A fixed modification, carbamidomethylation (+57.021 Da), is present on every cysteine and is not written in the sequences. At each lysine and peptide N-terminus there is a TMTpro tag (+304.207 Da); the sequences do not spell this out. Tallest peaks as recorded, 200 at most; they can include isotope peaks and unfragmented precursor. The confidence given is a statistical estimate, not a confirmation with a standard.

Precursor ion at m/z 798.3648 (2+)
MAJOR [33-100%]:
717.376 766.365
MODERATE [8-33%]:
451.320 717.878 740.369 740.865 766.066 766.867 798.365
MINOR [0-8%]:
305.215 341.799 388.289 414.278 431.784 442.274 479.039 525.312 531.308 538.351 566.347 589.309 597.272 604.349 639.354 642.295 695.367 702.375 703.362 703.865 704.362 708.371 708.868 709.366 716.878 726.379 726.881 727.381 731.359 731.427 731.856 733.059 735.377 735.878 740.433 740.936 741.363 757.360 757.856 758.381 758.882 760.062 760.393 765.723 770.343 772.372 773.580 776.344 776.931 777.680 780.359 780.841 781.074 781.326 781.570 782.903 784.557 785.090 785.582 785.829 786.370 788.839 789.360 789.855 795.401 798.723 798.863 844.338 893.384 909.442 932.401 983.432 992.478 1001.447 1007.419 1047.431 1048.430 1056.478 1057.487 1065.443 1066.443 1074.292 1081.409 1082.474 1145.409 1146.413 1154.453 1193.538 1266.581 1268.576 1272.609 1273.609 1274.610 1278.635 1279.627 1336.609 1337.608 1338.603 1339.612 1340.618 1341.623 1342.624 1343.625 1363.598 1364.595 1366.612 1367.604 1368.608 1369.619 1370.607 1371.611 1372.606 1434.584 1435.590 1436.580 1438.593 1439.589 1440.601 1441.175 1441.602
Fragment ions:
prec-64(2+) 766.365
prec-64(2+)+i 766.867
prec(2+) 798.365
y1 451.320
b6 1145.409
prec-18(2+) 789.360
y3 726.379
y3-18 708.371
prec(2+)+i 798.863
b6-98 1047.431
b1 442.274
b4-98 772.372
y6-98 1056.478
y5-98 909.442
prec-18(2+)+i 789.855
b6-64 1081.409
y4-98 795.401
a1 414.278
b6+i 1146.413
intact tag 305.215
b2 589.309
y3+i 727.381
b6-98+i 1048.430
y6 1154.453
b3-64 639.354
y2 566.347
y6-98+i 1057.487
b5-98 932.401
b2-64 525.312
y5 1007.419
y4 893.384
Putative peptide: HM[+15.9949]NS[+79.9663]CDK (confident)
Formula: C49[13C]14H105N14[15N]4O23PS2
Calculated monoisotopic mass: 1594.7130 Da
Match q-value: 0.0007
Protein match: VPS13 domain-containing protein, putative (PF3D7_1346400, C0H5H6)
Species: Plasmodium falciparum
Neutral mass: 1594.715 Da
Stretches of unproven order: none

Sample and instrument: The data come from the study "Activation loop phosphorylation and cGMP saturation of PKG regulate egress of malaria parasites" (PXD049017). Sample from Plasmodium falciparum 3D7. Recorded for this sample: strain: 3D7; material: schizonts; treatment: compound 2 for 2 h then washout for 15 min; extract: phosphopeptides (SMOAC TiO2 and Fe-NTA), high pH reversed-phase fraction; tmt mix: PKG-GFP control, pkg T695A and pkg T695E lines (rapamycin treated), 3 biological x 2 technical replicates; fraction: 4. Proteolysis was carried out with trypsin. The spectra come from Orbitrap Eclipse, and fragmentation was by CID.